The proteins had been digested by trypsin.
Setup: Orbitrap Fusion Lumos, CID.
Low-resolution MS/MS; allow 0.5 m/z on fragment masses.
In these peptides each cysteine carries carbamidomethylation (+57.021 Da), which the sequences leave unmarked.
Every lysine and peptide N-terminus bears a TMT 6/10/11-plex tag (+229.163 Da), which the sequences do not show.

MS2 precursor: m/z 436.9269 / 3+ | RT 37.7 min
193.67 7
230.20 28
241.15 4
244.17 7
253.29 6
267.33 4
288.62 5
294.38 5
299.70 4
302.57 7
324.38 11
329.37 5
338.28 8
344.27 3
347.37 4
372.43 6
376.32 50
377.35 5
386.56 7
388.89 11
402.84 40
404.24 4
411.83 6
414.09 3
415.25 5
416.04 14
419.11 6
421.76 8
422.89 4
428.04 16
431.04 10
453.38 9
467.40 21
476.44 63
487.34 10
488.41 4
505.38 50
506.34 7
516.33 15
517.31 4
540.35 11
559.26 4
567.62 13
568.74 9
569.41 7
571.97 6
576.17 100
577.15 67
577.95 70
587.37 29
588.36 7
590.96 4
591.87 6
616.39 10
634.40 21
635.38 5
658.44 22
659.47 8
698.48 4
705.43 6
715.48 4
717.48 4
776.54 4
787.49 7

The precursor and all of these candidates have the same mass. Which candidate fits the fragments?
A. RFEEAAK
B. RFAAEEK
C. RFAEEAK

Final answer: B, RFAAEEK.

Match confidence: very high, 99%
Interpreted peaks: {"y1": 376.32, "y2": 505.38, "y3": 634.40, "y4": 705.43, "y5": 776.54, "y5^2": 388.89, "b4^2": 338.28, "b5^2": 402.84, "b6^2": 467.40, "y2-H2O": 487.34, "y3-H2O": 616.39, "y6-H2O^2": 453.38, "b2-NH3": 516.33, "b3-NH3": 587.37, "a3": 576.17, "precursor-H2O^3": 431.04, "y1 isotope": 377.35, "y2 isotope": 506.34, "b2-NH3 isotope": 517.31, "b3-NH3 isotope": 588.36, "y3 isotope": 635.38}